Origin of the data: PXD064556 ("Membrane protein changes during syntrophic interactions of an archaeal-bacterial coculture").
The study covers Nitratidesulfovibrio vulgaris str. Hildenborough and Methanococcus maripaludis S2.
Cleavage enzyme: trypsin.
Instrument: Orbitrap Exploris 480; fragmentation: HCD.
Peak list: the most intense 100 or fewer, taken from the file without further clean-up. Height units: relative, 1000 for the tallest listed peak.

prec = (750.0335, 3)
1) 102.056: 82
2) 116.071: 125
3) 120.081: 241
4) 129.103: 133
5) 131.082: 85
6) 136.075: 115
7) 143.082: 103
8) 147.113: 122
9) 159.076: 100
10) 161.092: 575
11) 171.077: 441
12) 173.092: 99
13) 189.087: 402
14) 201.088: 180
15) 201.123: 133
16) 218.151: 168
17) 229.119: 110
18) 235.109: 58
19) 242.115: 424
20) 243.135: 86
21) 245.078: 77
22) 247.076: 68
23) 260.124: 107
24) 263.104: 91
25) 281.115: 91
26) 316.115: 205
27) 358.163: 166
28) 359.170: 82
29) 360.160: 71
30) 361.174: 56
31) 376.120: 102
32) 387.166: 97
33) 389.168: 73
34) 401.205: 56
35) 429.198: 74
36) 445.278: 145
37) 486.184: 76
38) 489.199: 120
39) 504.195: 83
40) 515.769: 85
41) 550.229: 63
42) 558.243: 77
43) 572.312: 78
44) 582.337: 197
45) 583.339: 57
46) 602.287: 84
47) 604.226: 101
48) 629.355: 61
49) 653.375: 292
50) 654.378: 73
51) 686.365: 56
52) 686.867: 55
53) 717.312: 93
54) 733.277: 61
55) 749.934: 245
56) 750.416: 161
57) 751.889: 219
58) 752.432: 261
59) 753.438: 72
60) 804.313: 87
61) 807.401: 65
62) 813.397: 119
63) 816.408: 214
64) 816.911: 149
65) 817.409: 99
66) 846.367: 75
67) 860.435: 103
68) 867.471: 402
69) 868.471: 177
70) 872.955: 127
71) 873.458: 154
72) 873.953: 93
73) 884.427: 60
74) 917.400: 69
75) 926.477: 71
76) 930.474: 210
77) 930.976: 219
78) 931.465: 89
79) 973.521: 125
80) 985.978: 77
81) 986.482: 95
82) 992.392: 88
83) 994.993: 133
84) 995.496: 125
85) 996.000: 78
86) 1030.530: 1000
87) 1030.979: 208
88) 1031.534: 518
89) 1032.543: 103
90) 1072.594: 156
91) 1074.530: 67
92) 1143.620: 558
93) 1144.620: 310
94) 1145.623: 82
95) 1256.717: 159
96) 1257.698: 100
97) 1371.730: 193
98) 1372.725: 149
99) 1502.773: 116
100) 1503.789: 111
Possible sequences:
1. TSAEDLEMDIIYDVAHNIAK, 99%
Modified residues: none; Elemental formula: C97H154N24O35S; Calculated mass: 2247.0729 Da; Explained intensity: 77%; Taxon: Methanococcus maripaludis; Residues whose order the peaks leave open: T1-S2, D13-V14, N17-I18
Fragment assignments:
- immonium E, 102.056
- y1-H2O, 129.103
- int(SA-CO), 131.082
- immonium Y, 136.075
- y1, 147.113
- int(SA), 159.076
- a2, 161.092
- b2-H2O, 171.077
- int(AE-CO), 173.092
- b2, 189.087
- int(AE), 201.088
- y2-NH3, 201.123
- y2, 218.151
- int(DL), 229.119
- b3-H2O, 242.115
- int(LE), 243.135
- int(ED), 245.078
- int(MD), 247.076
- b3, 260.124
- int(AED), 316.115
- int(EDL), 358.163
- int(EDL) isotope, 359.170
- int(MDI), 360.160
- a4, 361.174
- int(EMD), 376.120
- b4, 389.168
- int(AEDL), 429.198
- y4, 445.278
- b5-H2O, 486.184
- int(DLEM), 489.199
- b5, 504.195
- y9^2+, 515.769
- y10^2+, 572.312
- y5, 582.337
- y5 isotope, 583.339
- y6, 653.375
- y6 isotope, 654.378
- y12^2+, 686.365
- y12^2+ isotope, 686.867
- y13^2+, 751.889
- y14-H2O^2+, 807.401
- y14^2+, 816.408
- y14^2+ isotope, 816.911
- y14^2+ 2nd isotope, 817.409
- y8, 867.471
- y8 isotope, 868.471
- y15^2+, 872.955
- y15^2+ isotope, 873.458
- y15^2+ 2nd isotope, 873.953
- y16^2+, 930.474
- y16^2+ isotope, 930.976
- y17-H2O^2+, 985.978
- y17-H2O^2+ isotope, 986.482
- b9, 992.392
- y17^2+, 994.993
- y17^2+ isotope, 995.496
- y17^2+ 2nd isotope, 996.000
- y9, 1030.530
- y9 isotope, 1031.534
- y9 2nd isotope, 1032.543
- y10, 1143.620
- y10 isotope, 1144.620
- y10 2nd isotope, 1145.623
- y11, 1256.717
- y12, 1371.730
- y12 isotope, 1372.725
- y13, 1502.773
- y13 isotope, 1503.789